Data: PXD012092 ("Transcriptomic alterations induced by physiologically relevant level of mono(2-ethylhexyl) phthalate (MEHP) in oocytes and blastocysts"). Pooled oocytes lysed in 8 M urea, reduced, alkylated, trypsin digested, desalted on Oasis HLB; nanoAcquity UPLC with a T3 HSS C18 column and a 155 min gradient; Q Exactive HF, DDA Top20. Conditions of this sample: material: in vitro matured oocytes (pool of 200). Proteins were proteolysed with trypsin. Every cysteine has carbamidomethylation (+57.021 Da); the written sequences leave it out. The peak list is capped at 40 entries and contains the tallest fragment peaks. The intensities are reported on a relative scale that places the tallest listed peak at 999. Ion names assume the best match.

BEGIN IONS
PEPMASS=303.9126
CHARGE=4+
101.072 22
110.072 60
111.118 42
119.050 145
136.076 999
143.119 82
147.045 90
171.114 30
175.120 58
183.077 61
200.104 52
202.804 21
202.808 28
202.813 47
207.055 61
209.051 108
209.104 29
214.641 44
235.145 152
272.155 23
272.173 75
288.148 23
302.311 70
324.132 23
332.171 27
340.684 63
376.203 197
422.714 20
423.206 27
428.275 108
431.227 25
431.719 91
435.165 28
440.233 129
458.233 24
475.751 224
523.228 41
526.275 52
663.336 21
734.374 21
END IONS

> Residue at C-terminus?
Arginine (R)

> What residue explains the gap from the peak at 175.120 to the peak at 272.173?
The two peaks differ by 97.053; this matches proline (P), residue mass 97.053.

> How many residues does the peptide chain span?
It contains 10 residues.

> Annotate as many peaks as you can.
imm. Q = 101.072; imm. H = 110.072; imm. Y = 136.076; internal VA-CO = 143.119; internal VA = 171.114; y1 = 175.120; internal AQ = 200.104; internal AH = 209.104; y3^2+ = 214.641; a2 = 235.145; y4^2+ = 272.155; y2 = 272.173; internal AHD = 324.132; y5-NH3^2+ = 332.171; y5^2+ = 340.684; y6^2+ = 376.203; y3 = 428.275; y7-H2O^2+ = 431.227; y7-NH3^2+ = 431.719; y7^2+ = 440.233; y8^2+ = 475.751; y4-NH3 = 526.275; y5-NH3 = 663.336; y6-NH3 = 734.374

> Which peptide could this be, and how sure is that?
  YVAQAHDRPR [0.99]

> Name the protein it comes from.
Heat shock protein 75 kDa, mitochondrial (TRAP1, Q2TBI4), residues 316 to 325.